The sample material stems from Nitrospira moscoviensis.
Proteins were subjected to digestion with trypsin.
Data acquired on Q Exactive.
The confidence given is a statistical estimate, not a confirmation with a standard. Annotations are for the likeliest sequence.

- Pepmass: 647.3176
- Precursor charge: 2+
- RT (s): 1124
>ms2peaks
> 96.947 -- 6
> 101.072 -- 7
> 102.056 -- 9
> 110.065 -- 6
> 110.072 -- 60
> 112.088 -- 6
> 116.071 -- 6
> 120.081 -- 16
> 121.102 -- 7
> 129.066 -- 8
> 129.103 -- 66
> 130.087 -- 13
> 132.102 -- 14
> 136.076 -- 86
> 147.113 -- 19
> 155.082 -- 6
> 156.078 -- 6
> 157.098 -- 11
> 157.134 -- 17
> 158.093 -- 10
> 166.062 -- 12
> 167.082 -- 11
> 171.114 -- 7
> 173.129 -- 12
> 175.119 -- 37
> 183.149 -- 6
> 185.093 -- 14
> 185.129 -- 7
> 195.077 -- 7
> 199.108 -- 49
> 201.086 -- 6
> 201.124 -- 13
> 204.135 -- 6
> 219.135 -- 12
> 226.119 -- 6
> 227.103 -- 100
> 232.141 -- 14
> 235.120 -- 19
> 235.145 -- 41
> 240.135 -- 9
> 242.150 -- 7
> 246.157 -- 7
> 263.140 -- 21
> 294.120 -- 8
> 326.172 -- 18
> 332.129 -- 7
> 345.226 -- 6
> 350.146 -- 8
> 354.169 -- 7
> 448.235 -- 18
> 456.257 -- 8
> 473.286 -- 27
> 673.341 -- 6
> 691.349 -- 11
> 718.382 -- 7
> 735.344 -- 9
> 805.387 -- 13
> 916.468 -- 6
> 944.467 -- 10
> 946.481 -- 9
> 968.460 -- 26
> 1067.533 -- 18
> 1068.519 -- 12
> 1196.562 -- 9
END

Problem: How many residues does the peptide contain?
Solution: Length: 10 residues.

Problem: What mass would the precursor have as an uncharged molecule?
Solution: Neutral mass = 2 × (m/z − 1.00728) = 1292.621 Da.

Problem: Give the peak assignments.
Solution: {"y1": 175.119, "y2": 232.141, "y3": 345.226, "y4": 473.286, "y5": 691.349, "y7": 968.460, "y8": 1067.533, "y9": 1196.562, "b2": 227.103, "b3": 326.172, "y1-NH3": 158.093, "y4-NH3": 456.257, "a2": 199.108, "internal LG": 171.114, "internal VY-CO": 235.145, "internal QL": 242.150, "internal VY": 263.140, "imm Q": 101.072, "imm E": 102.056, "imm R-NH3": 112.088, "imm Y": 136.076}

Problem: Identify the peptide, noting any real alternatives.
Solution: PEVYNW[Dioxidation]QLGR
Estimated confidence: 0.90